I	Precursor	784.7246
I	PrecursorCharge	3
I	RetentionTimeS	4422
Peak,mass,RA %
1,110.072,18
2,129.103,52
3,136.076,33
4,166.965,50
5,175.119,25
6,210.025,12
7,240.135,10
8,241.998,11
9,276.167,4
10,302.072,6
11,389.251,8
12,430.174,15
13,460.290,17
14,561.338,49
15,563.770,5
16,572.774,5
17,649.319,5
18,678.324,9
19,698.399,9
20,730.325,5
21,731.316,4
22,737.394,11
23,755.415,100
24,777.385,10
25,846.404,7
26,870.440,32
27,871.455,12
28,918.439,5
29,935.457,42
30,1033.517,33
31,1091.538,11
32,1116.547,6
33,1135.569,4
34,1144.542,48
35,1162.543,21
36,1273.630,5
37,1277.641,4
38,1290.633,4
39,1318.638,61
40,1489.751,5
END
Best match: KYSQGNVSAVGVT[Formyl]YDGHTALTR
Match confidence: 90%
Alternative assignments: nothing close
PTMs: formylation on T13 | Monoisotopic mass: 2351.1506 Da | Precursor error: +0.6 ppm | Intensity explained: 72% | Backbone bonds with an ion: 15 of 21 | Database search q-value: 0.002 | Measured neutral mass: 2351.152 Da | Residues the ladder does not order: K1-N6, S8-A9
Ions assigned: 110.072 immonium H, 136.076 immonium Y, 175.119 y(1)+, 276.167 y(2)+, 389.251 y(3)+, 460.290 y(4)+, 561.338 y(5)+, 572.774 y(10)-H2O++, 678.324 b(6)+, 698.399 y(6)+, 737.394 y(7)-H2O+, 755.415 y(7)+, 777.385 b(7)+, 846.404 b(8)-H2O+, 870.440 y(8)+, 918.439 b(9)-NH3+, 935.457 b(9)+, 1033.517 y(9)+, 1091.538 b(11)+, 1144.542 y(10)-H2O+, 1162.543 y(10)+, 1318.638 y(12)+

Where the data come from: The digesting enzyme was trypsin. Data acquired on Q Exactive HF.